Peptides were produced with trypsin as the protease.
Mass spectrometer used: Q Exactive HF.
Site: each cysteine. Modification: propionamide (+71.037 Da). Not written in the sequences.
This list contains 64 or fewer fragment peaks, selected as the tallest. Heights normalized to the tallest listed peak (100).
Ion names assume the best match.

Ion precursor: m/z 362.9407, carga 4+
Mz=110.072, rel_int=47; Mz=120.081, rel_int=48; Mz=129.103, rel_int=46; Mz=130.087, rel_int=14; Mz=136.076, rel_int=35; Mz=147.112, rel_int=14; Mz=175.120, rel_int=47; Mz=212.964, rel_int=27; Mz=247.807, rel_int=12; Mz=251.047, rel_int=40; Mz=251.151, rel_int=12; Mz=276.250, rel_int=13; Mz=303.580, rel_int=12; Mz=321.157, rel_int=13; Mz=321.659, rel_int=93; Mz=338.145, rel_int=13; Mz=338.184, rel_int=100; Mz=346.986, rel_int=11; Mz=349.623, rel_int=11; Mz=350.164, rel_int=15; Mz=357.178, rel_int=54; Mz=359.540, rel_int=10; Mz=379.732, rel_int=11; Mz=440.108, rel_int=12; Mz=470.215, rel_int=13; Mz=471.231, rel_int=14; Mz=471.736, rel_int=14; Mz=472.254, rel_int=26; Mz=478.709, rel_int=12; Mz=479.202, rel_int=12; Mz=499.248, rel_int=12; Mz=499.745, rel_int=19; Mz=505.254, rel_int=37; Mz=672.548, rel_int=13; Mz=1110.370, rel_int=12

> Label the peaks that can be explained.
175.120 = y1, 338.184 = y2, 505.254 = b4, 321.659 = b5 2+, 357.178 = b6 2+, 471.231 = b8 2+, 499.745 = b9 2+, 321.157 = y2-NH3, 110.072 = imm H, 136.076 = imm Y, 471.736 = b8 2+ iso1

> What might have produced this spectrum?
RNYAHALDGLYR, probability 99%

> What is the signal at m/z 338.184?
The peak at m/z 338.184 comes from y2, that is, the last 2 residues (YR), charge 1+.

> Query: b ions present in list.
b4, b5, b6, b8 and b9.

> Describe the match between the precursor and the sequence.
Theoretical m/z = 362.9403, thus error = +1.1 ppm.